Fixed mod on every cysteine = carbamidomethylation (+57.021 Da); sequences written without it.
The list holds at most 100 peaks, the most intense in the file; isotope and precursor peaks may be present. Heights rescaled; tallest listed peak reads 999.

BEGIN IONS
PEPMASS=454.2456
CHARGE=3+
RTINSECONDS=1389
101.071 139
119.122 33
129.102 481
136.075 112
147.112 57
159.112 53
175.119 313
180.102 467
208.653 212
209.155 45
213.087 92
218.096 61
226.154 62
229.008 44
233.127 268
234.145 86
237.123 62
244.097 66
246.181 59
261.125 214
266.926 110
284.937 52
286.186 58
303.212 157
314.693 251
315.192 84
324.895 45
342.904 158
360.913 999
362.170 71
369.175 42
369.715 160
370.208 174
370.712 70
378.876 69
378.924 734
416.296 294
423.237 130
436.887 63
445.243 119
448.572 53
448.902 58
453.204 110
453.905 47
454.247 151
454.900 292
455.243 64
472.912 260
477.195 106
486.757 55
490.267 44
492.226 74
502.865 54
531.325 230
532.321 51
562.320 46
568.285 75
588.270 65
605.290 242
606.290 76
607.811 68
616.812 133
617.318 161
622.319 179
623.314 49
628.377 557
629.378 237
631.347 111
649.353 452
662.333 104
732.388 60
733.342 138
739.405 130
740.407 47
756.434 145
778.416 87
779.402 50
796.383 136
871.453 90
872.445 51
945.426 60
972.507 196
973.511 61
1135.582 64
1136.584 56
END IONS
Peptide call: KPYTDQPDIKR, confident
Modified residues: none; Chemical formula: C60H97N17O19; Calculated monoisotopic mass: 1359.7147 Da; Backbone bonds with an ion: 10 of 10; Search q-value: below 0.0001; Source protein: Processing protease (BATR1942_06235, A0ABM5LWW2); Location: 225-235; Species: Bacillus atrophaeus
Explained peaks: 175.119: y1; 303.212: y2; 416.296: y3; 208.653: y3++; 531.325: y4; 628.377: y5; 314.693: y5++; 756.434: y6; 871.453: y7; 972.507: y8; 486.757: y8++; 1135.582: y9; 568.285: y9++; 616.812: y10++; 226.154: b2; 490.267: b4; 605.290: b5; 733.342: b6; 945.426: b8; 286.186: y2-NH3; 739.405: y6-NH3; 369.715: y6-H2O++; 370.208: y6-NH3++; 607.811: y10-H2O++; 237.123: b4-NH3++; 588.270: b5-NH3; 448.572: parent-NH3+++; 454.247: parent+++; 362.170: int PYT; 477.195: int PYTD; 101.071: imm Q; 136.075: imm Y; 209.155: y3++ iso1; 315.192: y5++ iso1; 370.712: y6-NH3++ iso1; 606.290: b5 iso1; 617.318: y10++ iso1; 629.378: y5 iso1; 740.407: y6-NH3 iso1; 973.511: y8 iso1; 1136.584: y9 iso1

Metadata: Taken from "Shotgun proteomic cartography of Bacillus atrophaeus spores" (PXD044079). Organism: Bacillus atrophaeus ATCC 9372. Protease used: trypsin. Mass spectrometer used: Q Exactive HF.